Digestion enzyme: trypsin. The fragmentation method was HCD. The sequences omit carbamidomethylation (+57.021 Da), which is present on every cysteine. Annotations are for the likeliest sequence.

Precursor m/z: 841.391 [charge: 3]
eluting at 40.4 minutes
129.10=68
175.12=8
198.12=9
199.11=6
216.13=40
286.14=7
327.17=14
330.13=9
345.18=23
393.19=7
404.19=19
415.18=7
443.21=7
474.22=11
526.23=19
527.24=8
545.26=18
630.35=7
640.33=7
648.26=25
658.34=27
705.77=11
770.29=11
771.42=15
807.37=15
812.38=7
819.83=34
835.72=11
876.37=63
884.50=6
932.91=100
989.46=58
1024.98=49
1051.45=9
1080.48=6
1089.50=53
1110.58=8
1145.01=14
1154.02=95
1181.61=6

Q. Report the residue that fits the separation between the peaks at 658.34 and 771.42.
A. The gap equals 113.08 and corresponds to leucine or isoleucine (L/I), which has a residue mass of 113.08.

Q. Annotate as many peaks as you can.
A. 175.12 is y1; 198.12 is b2-H2O; 199.11 is b2-NH3; 216.13 is b2; 327.17 is b3-H2O; 330.13 is int EEA; 345.18 is b3; 393.19 is y3; 404.19 is y6 2+; 443.21 is int EEAI; 474.22 is b4; 526.23 is y8 2+; 527.24 is b5-H2O; 545.26 is b5; 630.35 is a6; 640.33 is b6-H2O; 648.26 is y10 2+; 658.34 is b6; 705.77 is y11 2+; 770.29 is y12 2+; 771.42 is b7; 807.37 is y6; 812.38 is y20 3+; 819.83 is y13 2+; 835.72 is precursor-NH3 3+; 876.37 is y14 2+; 884.50 is b8; 932.91 is y15 2+; 989.46 is y16 2+; 1024.98 is y17 2+; 1051.45 is y8; 1080.48 is y18-H2O 2+; 1089.50 is y18 2+; 1145.01 is y19-H2O 2+; 1154.02 is y19 2+

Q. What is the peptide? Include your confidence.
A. SKEEAIIIVEDEDEDERESMR (very high, 99%)